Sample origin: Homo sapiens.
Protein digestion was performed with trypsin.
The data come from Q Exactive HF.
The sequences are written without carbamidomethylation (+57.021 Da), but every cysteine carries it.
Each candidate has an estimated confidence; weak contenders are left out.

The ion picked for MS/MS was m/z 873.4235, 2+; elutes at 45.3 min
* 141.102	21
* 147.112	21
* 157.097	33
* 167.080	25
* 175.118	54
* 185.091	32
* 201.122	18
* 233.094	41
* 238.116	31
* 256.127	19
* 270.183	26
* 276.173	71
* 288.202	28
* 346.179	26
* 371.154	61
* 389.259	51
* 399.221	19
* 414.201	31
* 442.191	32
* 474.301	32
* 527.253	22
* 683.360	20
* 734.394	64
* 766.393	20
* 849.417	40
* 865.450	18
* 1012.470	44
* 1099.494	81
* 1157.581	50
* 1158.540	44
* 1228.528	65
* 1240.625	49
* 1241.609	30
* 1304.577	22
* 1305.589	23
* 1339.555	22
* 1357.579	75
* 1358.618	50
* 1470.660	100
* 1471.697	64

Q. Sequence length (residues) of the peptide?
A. It has 14 residues.

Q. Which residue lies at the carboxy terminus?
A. R = arginine.

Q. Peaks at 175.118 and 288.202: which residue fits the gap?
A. Peak-to-peak difference 113.084; matches leucine or isoleucine (L/I), residue mass 113.084.

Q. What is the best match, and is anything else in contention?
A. FKLEESYDMESVLR [99%]

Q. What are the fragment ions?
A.
175.118  y1
288.202  y2
474.301  y4
734.394  y6
849.417  y7
1099.494  y9
1228.528  y10
1357.579  y11
1470.660  y12
276.173  b2
389.259  b3
1012.470  b8

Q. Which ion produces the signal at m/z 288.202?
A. m/z 288.202: y2, the last 2 residues (LR), charge 1+.